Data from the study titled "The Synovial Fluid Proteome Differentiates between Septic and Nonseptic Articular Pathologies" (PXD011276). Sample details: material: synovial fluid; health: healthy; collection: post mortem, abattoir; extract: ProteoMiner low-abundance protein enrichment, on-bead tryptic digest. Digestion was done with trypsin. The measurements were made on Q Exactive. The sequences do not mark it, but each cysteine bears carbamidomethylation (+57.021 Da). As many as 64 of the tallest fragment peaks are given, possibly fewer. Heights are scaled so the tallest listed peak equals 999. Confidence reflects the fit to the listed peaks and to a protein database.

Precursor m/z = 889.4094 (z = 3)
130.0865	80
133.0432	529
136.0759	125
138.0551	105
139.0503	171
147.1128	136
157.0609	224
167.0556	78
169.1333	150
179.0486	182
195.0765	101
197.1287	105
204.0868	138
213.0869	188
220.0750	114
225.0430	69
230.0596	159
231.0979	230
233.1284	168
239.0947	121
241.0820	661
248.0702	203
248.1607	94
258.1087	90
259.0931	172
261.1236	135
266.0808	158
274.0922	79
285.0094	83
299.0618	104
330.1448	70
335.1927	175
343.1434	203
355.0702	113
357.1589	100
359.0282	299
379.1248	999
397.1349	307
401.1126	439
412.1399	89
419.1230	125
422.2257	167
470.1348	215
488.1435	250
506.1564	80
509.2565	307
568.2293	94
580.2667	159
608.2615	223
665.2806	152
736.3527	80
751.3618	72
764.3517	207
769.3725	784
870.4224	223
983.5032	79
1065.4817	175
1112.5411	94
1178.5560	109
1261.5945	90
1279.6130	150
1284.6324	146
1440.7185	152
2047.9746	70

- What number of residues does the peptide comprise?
  Its length is 25 residues.

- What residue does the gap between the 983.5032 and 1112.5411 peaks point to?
  The interval measures 129.0379 and matches glutamine (Q) with deamidation, residue mass 129.0426.

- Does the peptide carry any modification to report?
  Yes. Modification(s): deamidation on Q16.

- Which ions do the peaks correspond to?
  147.1128 is y1 +K | 248.1607 is y2 +T | 335.1927 is y3 +S | 422.2257 is y4 +S | 509.2565 is y5 +S | 769.3725 is y7 +PY | 870.4224 is y8 +T | 983.5032 is y9 +L | 1112.5411 is y10 +Q(deam) | 1284.6324 is y12 +TA | 1440.7185 is y14 +GV | 2047.9746 is y20 | 259.0931 is b2 +EE | 419.1230 is b3 +C | 506.1564 is b4 +S | 130.0865 is y1-NH3 | 751.3618 is y7-H2O | 241.0820 is b2-H2O | 401.1126 is b3-H2O | 488.1435 is b4-H2O | 231.0979 is a2 | 357.1589 is internal PVC | 412.1399 is internal CGGH | 608.2615 is internal PVCGGH | 133.0432 is Imm-C(cam) | 136.0759 is Imm-Y

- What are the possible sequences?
  EECSIPVCGGHGVTAQ(deam)LTPYSSSTK 99%

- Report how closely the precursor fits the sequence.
  The m/z calculates to 889.4073, so the error is +2.4 ppm.

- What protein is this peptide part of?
  Prothrombin (F2, F7BFJ1), residues 180 to 204.

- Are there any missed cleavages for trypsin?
  None.

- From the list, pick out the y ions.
  y1, y2, y3, y4, y5, y7, y8, y9, y10, y12, y14 and y20.